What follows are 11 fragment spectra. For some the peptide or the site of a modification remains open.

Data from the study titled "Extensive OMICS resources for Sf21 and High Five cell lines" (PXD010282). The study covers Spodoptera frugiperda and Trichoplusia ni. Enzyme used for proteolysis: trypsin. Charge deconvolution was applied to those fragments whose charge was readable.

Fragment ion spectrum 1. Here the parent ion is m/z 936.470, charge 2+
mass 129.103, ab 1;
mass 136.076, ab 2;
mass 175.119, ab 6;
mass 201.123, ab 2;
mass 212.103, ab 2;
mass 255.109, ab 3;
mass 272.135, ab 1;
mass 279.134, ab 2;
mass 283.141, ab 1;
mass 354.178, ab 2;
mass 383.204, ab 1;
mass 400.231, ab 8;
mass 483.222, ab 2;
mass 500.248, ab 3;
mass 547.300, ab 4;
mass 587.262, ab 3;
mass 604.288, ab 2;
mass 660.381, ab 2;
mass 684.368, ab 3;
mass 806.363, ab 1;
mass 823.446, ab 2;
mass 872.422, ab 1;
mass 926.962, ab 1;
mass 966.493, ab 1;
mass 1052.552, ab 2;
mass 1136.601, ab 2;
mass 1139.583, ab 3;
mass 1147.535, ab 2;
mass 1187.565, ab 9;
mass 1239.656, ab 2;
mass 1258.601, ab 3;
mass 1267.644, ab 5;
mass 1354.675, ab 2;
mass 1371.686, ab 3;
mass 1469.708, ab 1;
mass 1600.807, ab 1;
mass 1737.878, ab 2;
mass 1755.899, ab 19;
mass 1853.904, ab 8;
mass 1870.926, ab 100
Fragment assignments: 175.12 is y1, 604.29 is y5, 806.36 is y7, 1187.57 is y11, 1258.60 is y12, 1371.69 is y13, 1755.90 is y16, 272.14 is b2, 500.25 is b4, 684.37 is b6, 966.49 is b9, 1136.60 is b11, 1267.64 is b12, 587.26 is y5-NH3, 1737.88 is y16-H2O, 255.11 is b2-NH3, 354.18 is b3-NH3, 483.22 is b4-NH3, 1239.66 is a12, 926.96 is prec-H2O++, 1870.93 is prec, 283.14 is internal PGQ
Top candidate: DRVELAPGQVAMPNMSR as its M+1 isotope
Posterior probability: 99%
Runners-up: nothing close
Matched intensity: 80%

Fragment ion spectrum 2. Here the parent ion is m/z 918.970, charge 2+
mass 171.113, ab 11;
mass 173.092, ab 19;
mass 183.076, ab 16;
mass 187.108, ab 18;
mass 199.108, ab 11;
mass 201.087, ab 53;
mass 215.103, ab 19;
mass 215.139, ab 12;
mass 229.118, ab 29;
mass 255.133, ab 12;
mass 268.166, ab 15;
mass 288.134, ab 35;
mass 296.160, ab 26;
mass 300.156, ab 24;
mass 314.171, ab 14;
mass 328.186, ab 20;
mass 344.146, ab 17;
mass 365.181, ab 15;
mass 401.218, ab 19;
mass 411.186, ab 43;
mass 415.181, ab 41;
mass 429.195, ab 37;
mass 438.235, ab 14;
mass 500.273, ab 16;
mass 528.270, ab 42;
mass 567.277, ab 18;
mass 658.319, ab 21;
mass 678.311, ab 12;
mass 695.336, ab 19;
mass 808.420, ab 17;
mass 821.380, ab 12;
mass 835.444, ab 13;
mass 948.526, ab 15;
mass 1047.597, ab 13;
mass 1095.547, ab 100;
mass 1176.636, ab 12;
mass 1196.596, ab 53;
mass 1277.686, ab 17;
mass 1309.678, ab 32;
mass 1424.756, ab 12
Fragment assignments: 438.24 is y3, 567.28 is y4, 695.34 is y5, 808.42 is y6, 1095.55 is y8, 1196.60 is y9, 1309.68 is y10, 201.09 is b2, 314.17 is b3, 429.20 is b4, 528.27 is b5, 678.31 is y5-NH3, 183.08 is b2-H2O, 296.16 is b3-H2O, 411.19 is b4-H2O, 173.09 is a2, 500.27 is a5, 171.11 is internal TP-CO, 187.11 is internal DV-CO, 199.11 is internal TP, 215.10 is internal DV, 215.14 is internal IT, 229.12 is internal ID, 288.13 is internal PW[Trp->Kynurenin], 300.16 is internal AID, 328.19 is internal IDV, 401.22 is internal PW[Trp->Kynurenin]I, 658.32 is internal PW[Trp->Kynurenin]IQE, 821.38 is internal PW[Trp->Kynurenin]IQEY
Top candidate: EAIDVITPW[Trp->Kynurenin]IQEYQK
Posterior probability: 90%
Runners-up: nothing close
Matched intensity: 81%

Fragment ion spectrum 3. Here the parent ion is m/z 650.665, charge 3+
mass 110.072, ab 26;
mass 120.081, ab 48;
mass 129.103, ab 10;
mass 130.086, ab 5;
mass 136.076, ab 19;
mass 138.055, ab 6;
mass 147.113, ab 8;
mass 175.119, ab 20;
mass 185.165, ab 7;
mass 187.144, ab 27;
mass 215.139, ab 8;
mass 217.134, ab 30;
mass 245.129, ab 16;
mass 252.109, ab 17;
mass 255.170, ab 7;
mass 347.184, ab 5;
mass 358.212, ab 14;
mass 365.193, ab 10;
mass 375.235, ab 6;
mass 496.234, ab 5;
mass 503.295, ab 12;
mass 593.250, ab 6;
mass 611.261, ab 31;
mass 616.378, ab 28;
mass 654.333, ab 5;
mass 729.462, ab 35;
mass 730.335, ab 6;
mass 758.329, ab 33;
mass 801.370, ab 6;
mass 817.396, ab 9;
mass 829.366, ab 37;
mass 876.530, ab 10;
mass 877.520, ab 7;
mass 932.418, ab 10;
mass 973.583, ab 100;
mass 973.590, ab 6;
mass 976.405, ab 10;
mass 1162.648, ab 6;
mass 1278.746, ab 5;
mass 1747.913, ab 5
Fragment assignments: 175.12 is y1, 375.24 is y3, 503.30 is y4, 616.38 is y5, 729.46 is y6, 876.53 is y7, 973.58 is y8, 252.11 is b2, 365.19 is b3, 496.23 is b4, 611.26 is b5, 758.33 is b6, 829.37 is b7, 976.41 is b8, 358.21 is y3-NH3, 1747.91 is y15-CH4SO, 347.18 is b3-H2O, 593.25 is b5-H2O, 730.34 is a6, 801.37 is a7, 217.13 is internal PF-CO, 245.13 is internal PF, 110.07 is Imm-H, 120.08 is Imm-F
Top candidate: HNIMDFAM[Oxidation]PFLIQTVR as its M+1 isotope
Posterior probability: 99%
Runners-up: nothing close
Matched intensity: 78%

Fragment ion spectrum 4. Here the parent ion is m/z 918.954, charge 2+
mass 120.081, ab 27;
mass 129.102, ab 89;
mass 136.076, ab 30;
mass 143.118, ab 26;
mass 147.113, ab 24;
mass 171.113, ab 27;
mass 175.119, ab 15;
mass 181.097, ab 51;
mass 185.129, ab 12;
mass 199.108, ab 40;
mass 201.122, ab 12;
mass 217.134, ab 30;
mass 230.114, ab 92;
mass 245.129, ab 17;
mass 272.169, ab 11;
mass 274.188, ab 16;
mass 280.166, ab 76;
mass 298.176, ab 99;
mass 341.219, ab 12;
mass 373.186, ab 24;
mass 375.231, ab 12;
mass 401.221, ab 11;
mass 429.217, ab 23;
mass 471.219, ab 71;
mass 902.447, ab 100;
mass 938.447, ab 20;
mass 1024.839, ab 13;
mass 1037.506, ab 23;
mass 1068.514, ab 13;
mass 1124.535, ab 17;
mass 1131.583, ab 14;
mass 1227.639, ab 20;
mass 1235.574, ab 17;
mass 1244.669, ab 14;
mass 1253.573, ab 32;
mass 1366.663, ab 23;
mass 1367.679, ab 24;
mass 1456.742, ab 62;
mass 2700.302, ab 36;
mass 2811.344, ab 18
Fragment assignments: 230.11 is y2, 471.22 is y5, 938.45 is b9, 1037.51 is b10, 1124.54 is b11, 1253.57 is b12, 1366.66 is b13, 1235.57 is b12-H2O
Top candidate: HGLEVAEMAVSELPGSPN
Posterior probability: 85%
Runners-up: nothing close
Matched intensity: 23%

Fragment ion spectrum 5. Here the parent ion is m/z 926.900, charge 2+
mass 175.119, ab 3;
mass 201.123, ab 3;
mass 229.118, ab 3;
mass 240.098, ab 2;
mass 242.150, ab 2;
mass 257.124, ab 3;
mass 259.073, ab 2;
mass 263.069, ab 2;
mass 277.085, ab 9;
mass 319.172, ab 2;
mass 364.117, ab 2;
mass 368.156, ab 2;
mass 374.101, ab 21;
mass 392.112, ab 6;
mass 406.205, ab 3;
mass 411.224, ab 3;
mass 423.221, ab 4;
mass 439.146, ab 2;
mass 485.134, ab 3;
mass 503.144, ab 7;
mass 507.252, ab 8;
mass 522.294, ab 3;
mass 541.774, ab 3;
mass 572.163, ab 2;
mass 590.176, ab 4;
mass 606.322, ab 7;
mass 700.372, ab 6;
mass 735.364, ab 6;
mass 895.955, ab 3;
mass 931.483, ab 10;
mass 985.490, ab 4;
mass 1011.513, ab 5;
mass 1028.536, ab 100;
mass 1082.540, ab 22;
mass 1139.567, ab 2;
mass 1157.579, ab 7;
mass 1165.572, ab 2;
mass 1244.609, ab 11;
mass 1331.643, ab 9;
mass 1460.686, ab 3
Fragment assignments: 175.12 is y1, 319.17 is y3, 406.21 is y4, 507.25 is y5, 606.32 is y6, 735.36 is y7, 931.48 is y9, 1028.54 is y10, 1157.58 is y11, 1244.61 is y12, 1331.64 is y13, 1460.69 is y14, 392.11 is b3, 1011.51 is y10-NH3, 1139.57 is y11-H2O, 374.10 is b3-H2O, 503.14 is b4-H2O, 590.18 is b5-H2O, 364.12 is a3, 201.12 is internal VT, 229.12 is internal VE, 259.07 is internal M[Oxidation]E-H2O, 263.07 is internal DM[Oxidation], 277.09 is internal M[Oxidation]E, 423.22 is internal EPPV, 522.29 is internal PPVEV
Top candidate: EDM[Oxidation]ESSEPPVEVTSSGR as its M+1 isotope
Posterior probability: 95%
Runners-up: nothing close
Matched intensity: 81%

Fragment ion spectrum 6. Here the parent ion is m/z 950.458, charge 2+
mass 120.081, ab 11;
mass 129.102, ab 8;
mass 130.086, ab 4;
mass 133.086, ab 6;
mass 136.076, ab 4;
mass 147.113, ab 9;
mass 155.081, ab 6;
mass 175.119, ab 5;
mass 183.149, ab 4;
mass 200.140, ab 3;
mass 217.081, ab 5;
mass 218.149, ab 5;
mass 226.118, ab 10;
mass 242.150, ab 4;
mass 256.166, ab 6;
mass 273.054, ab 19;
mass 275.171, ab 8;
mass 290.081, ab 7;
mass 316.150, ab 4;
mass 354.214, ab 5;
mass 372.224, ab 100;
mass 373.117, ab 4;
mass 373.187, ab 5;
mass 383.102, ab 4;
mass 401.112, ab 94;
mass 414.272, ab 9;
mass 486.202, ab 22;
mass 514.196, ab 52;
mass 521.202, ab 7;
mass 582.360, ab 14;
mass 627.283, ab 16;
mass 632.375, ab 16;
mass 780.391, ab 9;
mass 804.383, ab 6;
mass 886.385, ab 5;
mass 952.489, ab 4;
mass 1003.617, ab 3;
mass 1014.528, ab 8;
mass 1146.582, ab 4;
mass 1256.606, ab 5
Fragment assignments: 147.11 is y1, 218.15 is y2, 275.17 is y3, 372.22 is y4, 582.36 is y6, 1014.53 is y10, 273.05 is b2, 401.11 is b3, 514.20 is b4, 627.28 is b5, 886.39 is b7, 129.10 is y1-H2O, 130.09 is y1-NH3, 200.14 is y2-H2O, 354.21 is y4-H2O, 1256.61 is y12-NH3, 383.10 is b3-H2O, 373.12 is a3, 486.20 is a4, 155.08 is internal PG, 226.12 is internal PGA, 242.15 is internal QI, 120.08 is Imm-F
Top candidate: C[Pyro-carbamidomethyl]EQIIQMFNGNPIPGAK
Posterior probability: 75%
Runners-up: nothing close

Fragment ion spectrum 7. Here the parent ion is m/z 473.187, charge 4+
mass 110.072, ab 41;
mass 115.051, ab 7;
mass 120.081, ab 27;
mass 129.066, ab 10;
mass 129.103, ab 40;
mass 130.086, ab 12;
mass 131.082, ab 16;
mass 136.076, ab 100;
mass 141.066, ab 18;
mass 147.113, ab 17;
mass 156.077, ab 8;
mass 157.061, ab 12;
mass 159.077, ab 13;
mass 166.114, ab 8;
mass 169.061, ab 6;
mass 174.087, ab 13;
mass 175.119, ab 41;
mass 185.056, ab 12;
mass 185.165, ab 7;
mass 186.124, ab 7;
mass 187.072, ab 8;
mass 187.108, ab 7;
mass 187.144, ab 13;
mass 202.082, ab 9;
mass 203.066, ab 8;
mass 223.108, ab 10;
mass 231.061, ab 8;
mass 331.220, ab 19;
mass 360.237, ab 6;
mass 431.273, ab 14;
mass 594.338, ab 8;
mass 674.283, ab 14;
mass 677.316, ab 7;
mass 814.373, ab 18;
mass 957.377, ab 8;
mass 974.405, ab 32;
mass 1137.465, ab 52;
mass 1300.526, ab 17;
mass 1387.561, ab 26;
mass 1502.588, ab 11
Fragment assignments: 175.12 is y1, 331.22 is y2, 166.11 is y2++, 677.32 is y5, 814.37 is y6, 974.41 is y7, 1137.47 is y8, 1300.53 is y9, 1387.56 is y10, 1502.59 is y11, 202.08 is b2, 957.38 is y7-NH3, 185.06 is b2-NH3, 174.09 is a2, 131.08 is internal SA-CO, 141.07 is internal SA-H2O, 159.08 is internal SA, 187.07 is internal AD, 203.07 is internal N[Deamidated]S, 231.06 is internal DN[Deamidated], 110.07 is Imm-H, 136.08 is Imm-Y
Top candidate: NSADN[Deamidated]SYYC[Carbamidomethyl]HAC[Carbamidomethyl]DRR
Posterior probability: 60%
Runners-up: N[Deamidated]SADNSYYC[Carbamidomethyl]HAC[Carbamidomethyl]DRR 30%

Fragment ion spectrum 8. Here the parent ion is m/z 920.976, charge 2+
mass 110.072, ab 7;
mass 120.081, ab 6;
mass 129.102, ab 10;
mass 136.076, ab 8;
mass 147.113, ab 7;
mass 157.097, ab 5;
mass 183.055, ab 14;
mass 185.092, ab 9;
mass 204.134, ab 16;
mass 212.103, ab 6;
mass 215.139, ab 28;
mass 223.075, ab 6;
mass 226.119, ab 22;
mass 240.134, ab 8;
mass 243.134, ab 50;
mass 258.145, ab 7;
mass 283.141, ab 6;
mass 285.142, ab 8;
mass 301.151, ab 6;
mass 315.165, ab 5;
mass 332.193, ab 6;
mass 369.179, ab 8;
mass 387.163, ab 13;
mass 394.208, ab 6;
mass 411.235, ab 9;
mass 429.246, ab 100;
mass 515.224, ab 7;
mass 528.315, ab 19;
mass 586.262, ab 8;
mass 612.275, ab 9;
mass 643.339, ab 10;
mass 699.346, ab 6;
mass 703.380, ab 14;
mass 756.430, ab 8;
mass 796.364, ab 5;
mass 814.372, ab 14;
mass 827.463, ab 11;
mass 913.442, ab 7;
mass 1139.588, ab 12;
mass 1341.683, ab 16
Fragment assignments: 147.11 is y1, 204.13 is y2, 332.19 is y3, 429.25 is y4, 528.32 is y5, 643.34 is y6, 756.43 is y7, 827.46 is y8, 1341.68 is y12, 243.13 is b2, 129.10 is y1-H2O, 315.17 is y3-NH3, 411.24 is y4-H2O, 1139.59 is y10-H2O, 215.14 is a2, 157.10 is internal SP-CO, 185.09 is internal SP, 226.12 is internal PQ, 240.13 is internal LGS-H2O, 258.15 is internal LGS, 283.14 is internal PQG, 515.22 is internal PSW[Oxidation]Q, 586.26 is internal PSW[Oxidation]QA, 699.35 is internal PSW[Oxidation]QAL
Top candidate: IELGSPSW[Oxidation]QALDVPQGK
Posterior probability: 60%
Runners-up: IELGSP[Oxidation]SWQALDVPQGK 10%

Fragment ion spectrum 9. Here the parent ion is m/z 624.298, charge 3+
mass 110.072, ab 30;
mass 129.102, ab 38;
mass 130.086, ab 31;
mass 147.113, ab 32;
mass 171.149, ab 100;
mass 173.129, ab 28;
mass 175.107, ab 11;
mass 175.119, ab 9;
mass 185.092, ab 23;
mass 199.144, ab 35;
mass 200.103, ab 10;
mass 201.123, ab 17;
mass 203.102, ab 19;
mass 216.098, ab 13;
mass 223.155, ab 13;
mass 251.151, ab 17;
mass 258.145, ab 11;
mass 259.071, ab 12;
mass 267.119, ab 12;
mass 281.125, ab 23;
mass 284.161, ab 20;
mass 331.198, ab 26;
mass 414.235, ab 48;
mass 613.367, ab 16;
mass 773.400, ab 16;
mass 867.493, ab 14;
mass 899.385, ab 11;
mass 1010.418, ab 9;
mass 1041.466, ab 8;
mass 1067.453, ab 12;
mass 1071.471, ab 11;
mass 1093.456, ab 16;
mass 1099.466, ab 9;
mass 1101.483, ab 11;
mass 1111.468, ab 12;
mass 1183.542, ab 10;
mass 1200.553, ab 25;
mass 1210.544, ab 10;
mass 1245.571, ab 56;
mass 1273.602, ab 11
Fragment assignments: 147.11 is y1, 331.20 is y3, 1041.47 is y9, 199.14 is b2, 129.10 is y1-H2O, 130.09 is y1-NH3, 414.24 is y4-H3PO4, 1273.60 is y12-H3PO4, 171.15 is a2
Top candidate: VVTTVNTDETGNKT[Phospho]PSK
Posterior probability: 85%
Runners-up: nothing close
Matched intensity: 39%
Protein match: Rapamycin-insensitive companion of mTOR (LOC118281623, A0A9R0E200)
Species: Spodoptera frugiperda

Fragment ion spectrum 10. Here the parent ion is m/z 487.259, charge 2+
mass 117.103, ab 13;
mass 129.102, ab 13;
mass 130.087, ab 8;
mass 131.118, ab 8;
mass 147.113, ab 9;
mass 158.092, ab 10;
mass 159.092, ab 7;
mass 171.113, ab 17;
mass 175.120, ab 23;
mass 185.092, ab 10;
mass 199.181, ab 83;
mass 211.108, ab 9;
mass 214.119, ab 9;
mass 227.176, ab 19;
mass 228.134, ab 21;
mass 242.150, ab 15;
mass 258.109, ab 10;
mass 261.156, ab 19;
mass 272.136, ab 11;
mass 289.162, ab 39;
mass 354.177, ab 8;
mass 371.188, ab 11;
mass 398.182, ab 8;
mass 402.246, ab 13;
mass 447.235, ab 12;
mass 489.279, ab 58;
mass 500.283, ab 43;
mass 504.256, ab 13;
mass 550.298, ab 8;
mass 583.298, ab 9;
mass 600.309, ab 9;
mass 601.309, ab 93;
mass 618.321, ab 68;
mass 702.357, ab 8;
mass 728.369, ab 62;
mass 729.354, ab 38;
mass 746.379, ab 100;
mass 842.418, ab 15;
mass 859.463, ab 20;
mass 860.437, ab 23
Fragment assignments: 147.11 is y1, 261.16 is y3, 447.24 is y4, 504.26 is y5, 601.31 is y6, 702.36 is y7, 171.11 is b2, 129.10 is y1-H2O, 130.09 is y1-NH3, 842.42 is y9-H2O, 398.18 is internal PGWG, 159.09 is Imm-W
Top candidate: IGTTPGWGGK
Posterior probability: 99%
Runners-up: nothing close
Matched intensity: 23%

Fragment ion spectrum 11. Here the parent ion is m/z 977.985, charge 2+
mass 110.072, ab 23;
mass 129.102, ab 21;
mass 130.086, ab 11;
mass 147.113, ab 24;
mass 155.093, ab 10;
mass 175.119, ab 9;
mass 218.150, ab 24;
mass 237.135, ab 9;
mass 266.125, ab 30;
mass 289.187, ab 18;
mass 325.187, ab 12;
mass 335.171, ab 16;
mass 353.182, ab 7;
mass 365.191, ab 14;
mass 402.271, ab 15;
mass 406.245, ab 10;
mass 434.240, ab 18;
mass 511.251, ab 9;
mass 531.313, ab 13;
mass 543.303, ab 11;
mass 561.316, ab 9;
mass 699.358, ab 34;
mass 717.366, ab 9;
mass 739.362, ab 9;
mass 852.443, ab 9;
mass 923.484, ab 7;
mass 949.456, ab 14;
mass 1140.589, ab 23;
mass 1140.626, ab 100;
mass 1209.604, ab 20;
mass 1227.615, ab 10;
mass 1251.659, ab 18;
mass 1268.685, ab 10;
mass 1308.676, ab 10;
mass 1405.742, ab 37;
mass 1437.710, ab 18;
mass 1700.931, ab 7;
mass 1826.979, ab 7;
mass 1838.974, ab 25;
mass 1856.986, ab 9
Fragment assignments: 147.11 is y1, 218.15 is y2, 289.19 is y3, 402.27 is y4, 531.31 is y5, 1140.63 is y11, 1268.69 is y12, 1405.74 is y13, 1700.93 is y16, 129.10 is y1-H2O, 130.09 is y1-NH3, 1251.66 is y12-NH3, 353.18 is b4-H3PO4, 717.37 is b7-H3PO4, 1227.62 is b12-H3PO4, 237.14 is internal VH, 266.13 is internal HQ, 365.19 is internal VHQ, 511.25 is internal PGNLE, 561.32 is internal PVVHQ, 110.07 is Imm-H
Top candidate: SS[Phospho]PVVHQPGNLEVELAAK
Posterior probability: 60%
Runners-up: S[Phospho]SPVVHQPGNLEVELAAK 40%